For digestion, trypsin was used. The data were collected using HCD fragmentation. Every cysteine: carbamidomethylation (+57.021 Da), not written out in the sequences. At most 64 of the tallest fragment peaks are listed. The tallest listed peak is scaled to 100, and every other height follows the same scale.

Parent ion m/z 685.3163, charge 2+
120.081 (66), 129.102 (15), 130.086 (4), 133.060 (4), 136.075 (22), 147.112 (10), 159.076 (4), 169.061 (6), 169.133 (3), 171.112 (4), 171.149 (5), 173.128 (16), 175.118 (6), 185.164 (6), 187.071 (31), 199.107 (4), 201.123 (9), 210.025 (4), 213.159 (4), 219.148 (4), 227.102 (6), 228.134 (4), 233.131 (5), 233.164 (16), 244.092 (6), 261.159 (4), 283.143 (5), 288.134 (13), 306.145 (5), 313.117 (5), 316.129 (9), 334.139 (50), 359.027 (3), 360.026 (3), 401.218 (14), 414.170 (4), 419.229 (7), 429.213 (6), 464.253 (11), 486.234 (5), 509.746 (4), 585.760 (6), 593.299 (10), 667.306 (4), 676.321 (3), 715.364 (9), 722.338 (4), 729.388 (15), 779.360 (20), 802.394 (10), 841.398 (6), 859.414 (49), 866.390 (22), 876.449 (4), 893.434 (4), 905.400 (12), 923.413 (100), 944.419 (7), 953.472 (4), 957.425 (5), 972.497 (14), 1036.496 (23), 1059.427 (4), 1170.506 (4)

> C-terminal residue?
Lysine, i.e. K.

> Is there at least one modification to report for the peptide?
Yes, oxidation on M11.

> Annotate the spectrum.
{"147.112": "y1", "464.253": "y4", "593.299": "y5", "722.338": "y6", "779.360": "y7", "866.390": "y8", "923.413": "y9", "1036.496": "y10", "187.071": "b2", "334.139": "b3", "129.102": "y1-H2O", "130.086": "y1-NH3", "715.364": "y7-CH4SO", "802.394": "y8-CH4SO", "859.414": "y9-CH4SO", "905.400": "y9-H2O", "972.497": "y10-CH4SO", "509.746": "y10-H2O 2+", "169.061": "b2-H2O", "316.129": "b3-H2O", "429.213": "b4-H2O", "486.234": "b5-H2O", "159.076": "a2", "306.145": "a3", "171.112": "internal IG", "233.164": "internal FI-CO", "261.159": "internal FI", "120.081": "immonium F"}

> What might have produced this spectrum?
EGFIGSGEEGM[+15.9949]LK
ID confidence: secure, 99%

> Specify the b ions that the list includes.
b2 and b3.